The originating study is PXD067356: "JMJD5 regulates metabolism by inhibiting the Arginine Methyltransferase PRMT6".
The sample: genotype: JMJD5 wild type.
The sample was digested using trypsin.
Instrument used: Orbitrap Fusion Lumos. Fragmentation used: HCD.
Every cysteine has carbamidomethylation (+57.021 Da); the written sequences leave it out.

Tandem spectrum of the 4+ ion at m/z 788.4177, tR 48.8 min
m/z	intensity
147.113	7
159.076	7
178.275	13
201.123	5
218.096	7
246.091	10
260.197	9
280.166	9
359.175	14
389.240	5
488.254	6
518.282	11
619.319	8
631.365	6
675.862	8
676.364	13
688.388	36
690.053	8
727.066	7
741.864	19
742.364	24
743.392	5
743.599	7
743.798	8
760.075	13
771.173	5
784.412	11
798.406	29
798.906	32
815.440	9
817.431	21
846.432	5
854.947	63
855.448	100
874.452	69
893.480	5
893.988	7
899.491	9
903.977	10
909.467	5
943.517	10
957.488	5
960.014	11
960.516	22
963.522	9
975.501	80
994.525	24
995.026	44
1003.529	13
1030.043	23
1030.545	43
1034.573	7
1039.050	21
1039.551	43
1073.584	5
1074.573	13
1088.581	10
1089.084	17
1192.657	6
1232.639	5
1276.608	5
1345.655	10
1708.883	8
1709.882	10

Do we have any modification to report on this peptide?
None.

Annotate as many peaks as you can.
147.113 y1 +K | 260.197 y2 +L | 389.240 y3 +E | 518.282 y4 +E | 631.365 y5 +I | 688.388 y6 +G | 817.431 y7 +E | 874.452 y8 +G | 975.501 y9 +T | 488.254 y9++ | 1074.573 y10 +V | 1232.639 y12 +SA | 246.091 b2 +NM | 359.175 b3 +I | 1345.655 b11 | 741.864 b12++ +H | 798.406 b13++ +I | 1708.883 b14 +I | 854.947 b14++ | 960.014 b16++ +PI | 1003.529 b17++ +S | 1039.050 b18++ +A | 1088.581 b19++ +V | 957.488 y9-H2O | 846.432 b14-NH3++ | 994.525 b17-H2O++ | 995.026 b17-NH3++ | 1030.043 b18-H2O++ | 1030.545 b18-NH3++ | 218.096 a2 | 159.076 int SA | 201.123 int TV | 742.364 b12++ isotope | 798.906 b13++ isotope | 855.448 b14++ isotope | 960.516 b16++ isotope | 1039.551 b18++ isotope | 1089.084 b19++ isotope | 1709.882 b14 isotope

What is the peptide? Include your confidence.
* NMIPERTVEFQHIIPISAVTGEGIEELK (prob. 99%)

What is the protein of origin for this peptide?
GTP-binding protein 10 (GTPBP10, A4D1E9, Homo sapiens), residues 309 to 336.

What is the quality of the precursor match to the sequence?
Calculated m/z 788.4180 implies an error of -0.4 ppm.

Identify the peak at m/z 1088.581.
m/z 1088.581 is identified as b19++, representing the first 19 residues (NMIPERTVEFQHIIPISAV), charge 2+.

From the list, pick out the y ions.
y1, y2, y3, y4, y5, y6, y7, y8, y9, y10 and y12.